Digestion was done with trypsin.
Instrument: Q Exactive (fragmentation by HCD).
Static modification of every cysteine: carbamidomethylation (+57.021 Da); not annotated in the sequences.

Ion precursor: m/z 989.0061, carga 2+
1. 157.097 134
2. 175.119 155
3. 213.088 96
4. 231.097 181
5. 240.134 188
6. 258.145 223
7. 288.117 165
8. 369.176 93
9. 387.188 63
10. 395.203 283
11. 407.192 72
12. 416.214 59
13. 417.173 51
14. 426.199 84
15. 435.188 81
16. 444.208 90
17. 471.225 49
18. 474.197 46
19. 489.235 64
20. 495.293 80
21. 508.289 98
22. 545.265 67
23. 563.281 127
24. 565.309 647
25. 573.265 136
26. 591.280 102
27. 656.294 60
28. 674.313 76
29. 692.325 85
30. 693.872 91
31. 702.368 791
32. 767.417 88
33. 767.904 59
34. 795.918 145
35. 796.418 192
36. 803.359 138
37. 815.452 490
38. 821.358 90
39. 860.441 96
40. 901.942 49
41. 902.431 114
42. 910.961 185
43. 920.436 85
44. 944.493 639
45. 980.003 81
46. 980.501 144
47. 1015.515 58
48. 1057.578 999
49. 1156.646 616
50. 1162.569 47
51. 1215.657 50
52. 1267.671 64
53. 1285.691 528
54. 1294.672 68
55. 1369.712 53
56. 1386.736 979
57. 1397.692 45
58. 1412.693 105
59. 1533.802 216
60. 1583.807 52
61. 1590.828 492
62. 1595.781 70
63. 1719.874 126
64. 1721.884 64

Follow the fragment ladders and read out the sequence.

The neutral mass is 1975.998 Da for the 2+ precursor at m/z 989.0061.

y-ion series, C-terminus onward, starting at 19.018 (water plus a proton):
y1 175.119: +156.101 = R
y3 395.203: +220.084 = a gap consistent with G + Y
y4 508.289: +113.086 = L/I
y5 565.309: +57.020 = G
y6 702.368: +137.059 = H
y7 815.452: +113.084 = L/I
y8 944.493: +129.041 = E
y9 1057.578: +113.085 = L/I
y10 1156.646: +99.068 = V
y11 1285.691: +129.045 = E
y12 1386.736: +101.045 = T
y13 1533.802: +147.066 = F
y14 1590.828: +57.026 = G
y15 1719.874: +129.046 = E
From the last y ion up to MH+: 257.13 = a gap consistent with A + W, or E + K, or R + T

b ladder, read from the N-terminal end, beginning with a proton (1.007):
b? 157.097: +156.090 = a gap consistent with R, or G + V
b? 258.145: +101.048 = T
b? 387.188: +129.043 = E
b? 444.208: +57.020 = G
b? 591.280: +147.072 = F
b? 692.325: +101.045 = T
b? 920.436: +228.111 = a gap consistent with D + L/I, or E + V, or M + P
b? 1162.569: +242.133 = a gap consistent with E + L/I, or K + N
b? 1412.693: +250.124 = a gap consistent with H + L/I

Reading, N- to C-terminus: (156.090 Da)TEGFTEVLELHGL(220.084 Da)R (unresolved stretches are given as masses). L stands for leucine or isoleucine, which have the same mass.

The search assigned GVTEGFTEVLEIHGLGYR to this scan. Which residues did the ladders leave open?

156.090: GV, 156.090 by calculation
220.084: GY, 220.085 by calculation
Calculated mass 1976.000 Da; observed 1975.998 Da.

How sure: very high
Matched peaks: 157.10 -> b2, 175.12 -> y1, 213.09 -> internal-TE-H2O, 231.10 -> internal-TE, 240.13 -> b3-H2O, 258.15 -> b3, 288.12 -> internal-TEG, 369.18 -> b4-H2O, 387.19 -> b4, 395.20 -> y3, 416.21 -> a5, 426.20 -> b5-H2O, 435.19 -> internal-TEGF, 444.21 -> b5, 508.29 -> y4, 563.28 -> a6, 565.31 -> y5, 573.27 -> b6-H2O, 591.28 -> b6, 674.31 -> b7-H2O, 692.33 -> b7, 693.87 -> y12 2+, 702.37 -> y6, 795.92 -> y14 2+, 796.42 -> y14 2+ M+1, 803.36 -> b8-H2O, 815.45 -> y7, 860.44 -> y15 2+, 902.43 -> b9-H2O, 910.96 -> y16 2+, 920.44 -> b9, 944.49 -> y8, 980.00 -> precursor-H2O 2+, 980.50 -> precursor-NH3 2+, 1015.52 -> b10-H2O, 1057.58 -> y9, 1156.65 -> y10, 1162.57 -> b11, 1267.67 -> y11-H2O, 1285.69 -> y11, 1369.71 -> y12-NH3, 1386.74 -> y12, 1412.69 -> b13, 1533.80 -> y13, 1590.83 -> y14, 1719.87 -> y15